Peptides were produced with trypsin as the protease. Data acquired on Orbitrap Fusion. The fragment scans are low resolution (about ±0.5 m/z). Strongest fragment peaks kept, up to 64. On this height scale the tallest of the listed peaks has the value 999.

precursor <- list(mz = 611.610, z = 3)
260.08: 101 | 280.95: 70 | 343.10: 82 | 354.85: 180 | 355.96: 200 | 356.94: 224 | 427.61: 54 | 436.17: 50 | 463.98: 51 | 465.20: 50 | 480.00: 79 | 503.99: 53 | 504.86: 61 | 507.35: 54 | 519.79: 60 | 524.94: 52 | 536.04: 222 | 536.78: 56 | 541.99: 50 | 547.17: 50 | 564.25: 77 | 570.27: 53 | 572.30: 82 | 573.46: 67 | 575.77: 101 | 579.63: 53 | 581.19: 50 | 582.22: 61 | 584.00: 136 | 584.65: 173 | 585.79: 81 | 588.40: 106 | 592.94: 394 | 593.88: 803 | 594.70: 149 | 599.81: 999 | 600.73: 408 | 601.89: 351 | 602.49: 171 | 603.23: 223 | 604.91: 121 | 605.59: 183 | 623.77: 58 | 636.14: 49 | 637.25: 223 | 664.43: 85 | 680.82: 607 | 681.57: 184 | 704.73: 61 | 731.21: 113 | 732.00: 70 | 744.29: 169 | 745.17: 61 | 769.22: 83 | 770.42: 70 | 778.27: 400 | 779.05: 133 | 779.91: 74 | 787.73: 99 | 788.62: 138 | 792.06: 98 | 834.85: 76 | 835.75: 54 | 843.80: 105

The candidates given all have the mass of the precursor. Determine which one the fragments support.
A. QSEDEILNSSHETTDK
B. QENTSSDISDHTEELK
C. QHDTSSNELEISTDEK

B; QENTSSDISDHTEELK. b and y ions that find a matching peak: 4 for A, 11 for B and 4 for C.

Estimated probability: 99%
Annotation: y2 = 260.08, y10 2+ = 593.88, y11 2+ = 637.25, y12 2+ = 680.82, y13 2+ = 731.21, b7-H2O = 744.29, b14-H2O 2+ = 778.27, y14 2+ = 788.62, b15 2+ or y15-H2O 2+ = 843.80